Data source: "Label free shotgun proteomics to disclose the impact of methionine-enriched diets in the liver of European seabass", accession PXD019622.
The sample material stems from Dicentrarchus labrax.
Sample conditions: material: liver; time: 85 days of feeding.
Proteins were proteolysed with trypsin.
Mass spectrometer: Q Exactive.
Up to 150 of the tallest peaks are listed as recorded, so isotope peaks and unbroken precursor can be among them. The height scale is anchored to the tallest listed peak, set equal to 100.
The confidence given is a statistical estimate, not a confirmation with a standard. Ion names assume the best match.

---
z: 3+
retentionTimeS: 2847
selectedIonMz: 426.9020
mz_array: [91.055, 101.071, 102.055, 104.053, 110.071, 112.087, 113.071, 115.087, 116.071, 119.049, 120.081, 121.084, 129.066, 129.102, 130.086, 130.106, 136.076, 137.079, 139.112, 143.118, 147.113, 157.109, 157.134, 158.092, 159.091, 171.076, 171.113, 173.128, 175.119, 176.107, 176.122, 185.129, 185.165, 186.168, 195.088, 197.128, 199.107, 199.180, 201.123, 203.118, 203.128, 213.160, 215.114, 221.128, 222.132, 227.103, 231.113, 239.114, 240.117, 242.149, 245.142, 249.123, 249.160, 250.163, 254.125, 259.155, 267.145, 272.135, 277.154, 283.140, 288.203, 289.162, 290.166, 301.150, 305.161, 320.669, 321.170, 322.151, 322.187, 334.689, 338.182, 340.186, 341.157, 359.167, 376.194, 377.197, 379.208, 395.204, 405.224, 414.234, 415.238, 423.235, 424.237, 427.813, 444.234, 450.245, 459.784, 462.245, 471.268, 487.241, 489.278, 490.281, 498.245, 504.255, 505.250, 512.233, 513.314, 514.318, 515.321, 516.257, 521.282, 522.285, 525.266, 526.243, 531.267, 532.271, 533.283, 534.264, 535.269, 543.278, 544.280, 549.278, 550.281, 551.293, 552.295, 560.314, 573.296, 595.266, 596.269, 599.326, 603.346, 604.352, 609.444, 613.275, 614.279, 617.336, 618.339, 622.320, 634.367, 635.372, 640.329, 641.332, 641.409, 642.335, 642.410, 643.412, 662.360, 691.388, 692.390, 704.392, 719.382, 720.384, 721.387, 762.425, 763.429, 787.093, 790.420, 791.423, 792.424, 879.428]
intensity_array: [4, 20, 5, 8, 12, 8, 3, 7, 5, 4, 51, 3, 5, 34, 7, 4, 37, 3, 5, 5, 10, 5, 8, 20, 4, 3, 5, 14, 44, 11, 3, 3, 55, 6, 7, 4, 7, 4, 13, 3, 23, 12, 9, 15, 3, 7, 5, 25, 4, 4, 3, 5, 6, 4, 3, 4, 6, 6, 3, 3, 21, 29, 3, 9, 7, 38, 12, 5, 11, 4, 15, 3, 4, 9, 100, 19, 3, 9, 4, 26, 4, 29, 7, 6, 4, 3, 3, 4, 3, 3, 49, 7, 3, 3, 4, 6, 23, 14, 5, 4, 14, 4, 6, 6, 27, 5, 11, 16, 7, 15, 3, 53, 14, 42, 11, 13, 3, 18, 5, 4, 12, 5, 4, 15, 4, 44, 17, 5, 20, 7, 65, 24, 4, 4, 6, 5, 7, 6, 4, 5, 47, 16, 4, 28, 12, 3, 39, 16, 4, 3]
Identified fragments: 376.194 -> y4, 549.278 -> b5, 120.081 -> F immonium, 489.278 -> y5, 719.382 -> b7, 617.336 -> y7, 175.119 -> y1, 790.420 -> b8, 289.162 -> y3, 762.425 -> a8, 531.267 -> b5-18, 158.092 -> y1-17, 634.367 -> a6, 377.197 -> y4 isotope, 618.339 -> y7 isotope, 720.384 -> b7 isotope, 791.423 -> b8 isotope, 550.281 -> b5 isotope, 521.282 -> a5, 560.314 -> y6, 763.429 -> a8 isotope, 215.114 -> y2-17, 359.167 -> y4-17, 112.087 -> R-17 immonium, 635.372 -> a6 isotope, 490.281 -> y5 isotope, 662.360 -> b6, 691.388 -> a7, 272.135 -> y3-17, 157.109 -> y1-18, 532.271 -> b5-18 isotope, 599.326 -> y7-18, 721.387 -> b7 2nd isotope, 522.285 -> a5 isotope, 444.234 -> b4-18, 792.424 -> b8 2nd isotope, 462.245 -> b4, 242.149 -> internal LGA, 692.390 -> a7 isotope, 471.268 -> y5-18, 245.142 -> y5^2+, 290.166 -> y3 isotope, 176.122 -> y1 isotope, 121.084 -> F immonium isotope
Assignment: RFGTSLGALSGGR (prob. 99%)
PTMs: none; Molecular formula: C54H91N19O17; Calculated monoisotopic mass: 1277.6840 Da; Bond coverage: 8 of 12; Neutral mass: 1277.684 Da